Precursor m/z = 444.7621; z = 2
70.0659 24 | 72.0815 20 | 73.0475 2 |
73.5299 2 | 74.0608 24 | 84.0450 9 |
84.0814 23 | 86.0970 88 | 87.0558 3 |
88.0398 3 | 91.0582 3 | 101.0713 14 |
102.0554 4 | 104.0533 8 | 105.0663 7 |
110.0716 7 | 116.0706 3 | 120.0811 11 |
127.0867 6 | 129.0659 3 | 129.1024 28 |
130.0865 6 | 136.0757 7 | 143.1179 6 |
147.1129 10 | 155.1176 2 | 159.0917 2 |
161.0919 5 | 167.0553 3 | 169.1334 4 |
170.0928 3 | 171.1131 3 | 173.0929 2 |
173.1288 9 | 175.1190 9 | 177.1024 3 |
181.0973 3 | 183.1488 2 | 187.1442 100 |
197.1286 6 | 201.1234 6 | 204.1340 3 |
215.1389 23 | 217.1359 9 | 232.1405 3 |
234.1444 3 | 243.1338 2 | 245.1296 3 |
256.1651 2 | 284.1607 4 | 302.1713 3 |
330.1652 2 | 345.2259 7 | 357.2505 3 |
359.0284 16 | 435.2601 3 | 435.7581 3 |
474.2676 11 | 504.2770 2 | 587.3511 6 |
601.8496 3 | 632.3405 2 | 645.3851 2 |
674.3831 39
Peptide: TLSIELGR
Est. probability: 0.99
Modifications: none
Calculated monoisotopic mass: 887.5076 Da
Mass error: +2.3 ppm
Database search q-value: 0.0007
Protein: C-factor (NEMVEDRAFT_v1g95288, A7RW42)
Residues: 184-191
Species: Nematostella vectensis
Measured neutral mass: 887.510 Da
Order not fixed by the main ion series: T1-L2
Peak annotations:
70.0659 24 "?" | 72.0815 20 "?" | 73.0475 2 "?" |
73.5299 2 "?" | 74.0608 24 "a1+" | 84.0450 9 "immonium E-H2O" |
84.0814 23 "?" | 86.0970 88 "immonium L/I" | 87.0558 3 "?" |
88.0398 3 "?" | 91.0582 3 "?" | 101.0713 14 "?" |
102.0554 4 "immonium E" | 104.0533 8 "?" | 105.0663 7 "?" |
110.0716 7 "?" | 116.0706 3 "?" | 120.0811 11 "?" |
127.0867 6 "?" | 129.0659 3 "?" | 129.1024 28 "?" |
130.0865 6 "?" | 136.0757 7 "?" | 143.1179 6 "int. LG-CO" |
147.1129 10 "?" | 155.1176 2 "?" | 159.0917 2 "?" |
161.0919 5 "?" | 167.0553 3 "?" | 169.1334 4 "?" |
170.0928 3 "?" | 171.1131 3 "int. LG" | 173.0929 2 "?" |
173.1288 9 "int. LS-CO" | 175.1190 9 "y1+" | 177.1024 3 "?" |
181.0973 3 "?" | 183.1488 2 "?" | 187.1442 100 "a2+" |
197.1286 6 "b2-H2O+" | 201.1234 6 "int. LS" | 204.1340 3 "?" |
215.1389 23 "b2+" | 217.1359 9 "?" | 232.1405 3 "y2+" |
234.1444 3 "?" | 243.1338 2 "int. IE" | 245.1296 3 "?" |
256.1651 2 "?" | 284.1607 4 "b3-H2O+" | 302.1713 3 "b3+" |
330.1652 2 "int. SIE" | 345.2259 7 "y3+" | 357.2505 3 "?" |
359.0284 16 "?" | 435.2601 3 "?" | 435.7581 3 "precursor-H2O++" |
474.2676 11 "y4+" | 504.2770 2 "?" | 587.3511 6 "y5+" |
601.8496 3 "?" | 632.3405 2 "?" | 645.3851 2 "?" |
674.3831 39 "y6+"

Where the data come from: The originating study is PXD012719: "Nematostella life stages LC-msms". Sample organism: Nematostella vectensis. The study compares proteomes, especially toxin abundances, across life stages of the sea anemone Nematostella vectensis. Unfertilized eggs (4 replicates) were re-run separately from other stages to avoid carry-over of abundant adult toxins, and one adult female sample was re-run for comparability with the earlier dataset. The proteins were cleaved with trypsin. Tandem mass spectra were obtained on Q Exactive by means of HCD fragmentation.